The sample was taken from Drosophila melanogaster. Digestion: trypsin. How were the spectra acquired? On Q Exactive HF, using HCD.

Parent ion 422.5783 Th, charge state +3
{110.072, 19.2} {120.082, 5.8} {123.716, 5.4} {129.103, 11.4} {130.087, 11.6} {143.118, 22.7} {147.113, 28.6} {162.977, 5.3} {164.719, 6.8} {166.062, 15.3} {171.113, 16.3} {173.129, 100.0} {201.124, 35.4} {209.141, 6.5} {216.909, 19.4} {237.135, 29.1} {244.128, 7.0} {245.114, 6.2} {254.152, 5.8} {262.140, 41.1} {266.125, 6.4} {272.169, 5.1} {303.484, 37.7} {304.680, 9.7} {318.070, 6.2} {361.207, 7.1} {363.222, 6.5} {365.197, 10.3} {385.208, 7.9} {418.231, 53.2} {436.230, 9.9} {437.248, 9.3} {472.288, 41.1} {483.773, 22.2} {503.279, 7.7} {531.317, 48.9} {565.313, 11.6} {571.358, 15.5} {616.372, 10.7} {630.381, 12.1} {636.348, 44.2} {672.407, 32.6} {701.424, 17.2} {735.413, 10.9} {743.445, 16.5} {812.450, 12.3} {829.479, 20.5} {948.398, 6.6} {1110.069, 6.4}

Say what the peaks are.
* 173.129 = a_2+
* 418.231 = y_4+
* 531.317 = y_5+
* 636.348 = b_6+
* 262.140 = y_2+
* 201.124 = b_2+
* 237.135 = internal-VH
* 147.113 = y_1+
* 143.118 = internal-AV-CO
* 483.773 = y_9++
* 829.479 = y_8+
* 110.072 = immonium H
* 701.424 = y_7+
* 171.113 = internal-AV
* 812.450 = y_8-NH3+
* 630.381 = y_6+
* 130.087 = y_1-NH3+
* 565.313 = b_5+
* 129.103 = y_1-H2O+
* 735.413 = b_7+
* 365.197 = internal-VHQ
* 436.230 = internal-VHQA
* 437.248 = b_4+
* 385.208 = internal-LGVD
* 361.207 = y_3+
* 244.128 = y_2-H2O+
* 209.141 = internal-VH-CO
* 266.125 = internal-HQ
* 245.114 = y_2-NH3+

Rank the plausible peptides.
SLVHQAVLGVDK
How sure: almost certain
Other possibilities: n/a

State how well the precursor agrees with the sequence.
Against the calculated m/z of 422.5786, the error is -0.7 ppm.

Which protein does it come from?
Vinculin (Vinc, O46037), residues 364 to 375.

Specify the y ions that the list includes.
y1, y2, y3, y4, y5, y6, y7, y8 and y9.